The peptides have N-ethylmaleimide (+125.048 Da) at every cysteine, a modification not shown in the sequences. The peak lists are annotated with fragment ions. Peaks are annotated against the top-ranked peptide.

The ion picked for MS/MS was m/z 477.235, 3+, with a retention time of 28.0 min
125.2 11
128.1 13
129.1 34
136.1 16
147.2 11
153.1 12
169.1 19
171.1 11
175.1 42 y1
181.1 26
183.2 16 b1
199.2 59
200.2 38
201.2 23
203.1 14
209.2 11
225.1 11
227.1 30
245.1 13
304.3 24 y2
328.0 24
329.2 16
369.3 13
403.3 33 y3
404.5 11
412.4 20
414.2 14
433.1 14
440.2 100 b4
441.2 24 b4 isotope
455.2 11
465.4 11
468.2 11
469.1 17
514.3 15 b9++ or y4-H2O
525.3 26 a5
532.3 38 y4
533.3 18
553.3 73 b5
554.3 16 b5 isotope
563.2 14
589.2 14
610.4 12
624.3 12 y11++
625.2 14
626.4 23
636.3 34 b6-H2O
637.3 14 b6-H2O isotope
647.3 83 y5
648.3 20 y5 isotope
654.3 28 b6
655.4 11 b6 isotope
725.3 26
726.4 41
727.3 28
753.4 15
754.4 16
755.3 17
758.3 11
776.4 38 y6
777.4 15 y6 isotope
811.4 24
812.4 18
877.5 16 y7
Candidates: {"(+26)-RAGELTEDEVER": 0.80, "something unlisted": 0.20}
Measured neutral mass: 1428.683 Da

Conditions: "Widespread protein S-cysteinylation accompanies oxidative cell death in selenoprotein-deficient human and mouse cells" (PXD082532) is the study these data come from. Species in the dataset: Homo sapiens and Mus musculus. Sample details: extract: in-gel tryptic digest. The peptides result from digestion with trypsin. Setup: Orbitrap Fusion Lumos, HCD. Fragment tolerance: 0.5 m/z.